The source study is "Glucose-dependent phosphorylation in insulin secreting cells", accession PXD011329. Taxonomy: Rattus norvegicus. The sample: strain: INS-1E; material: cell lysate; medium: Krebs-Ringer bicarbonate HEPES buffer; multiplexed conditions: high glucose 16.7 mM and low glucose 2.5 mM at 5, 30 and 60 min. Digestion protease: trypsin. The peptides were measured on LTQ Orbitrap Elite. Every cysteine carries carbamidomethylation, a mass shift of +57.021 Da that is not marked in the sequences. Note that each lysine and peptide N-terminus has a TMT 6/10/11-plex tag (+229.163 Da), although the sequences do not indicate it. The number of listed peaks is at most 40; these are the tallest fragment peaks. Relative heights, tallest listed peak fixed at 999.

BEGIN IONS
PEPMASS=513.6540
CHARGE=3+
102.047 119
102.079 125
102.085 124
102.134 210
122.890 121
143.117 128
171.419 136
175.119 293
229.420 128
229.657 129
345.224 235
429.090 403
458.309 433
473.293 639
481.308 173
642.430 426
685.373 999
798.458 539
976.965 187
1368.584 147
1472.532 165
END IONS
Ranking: {"SGVPDLVALLAVR": "99%"}
Calculated monoisotopic mass: 1537.9395 Da
Error: +0.5 ppm
Explained intensity: 63%
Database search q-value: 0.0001
Protein match: PNMA family member 8B (Pnma8b, D3ZQN3)
Ion assignments: y1 (175.119) | y4^2 (229.657) | y3 (345.224) | y4 (458.309) | b3 (473.293) | y6 (642.430) | b5 (685.373) | b6 (798.458)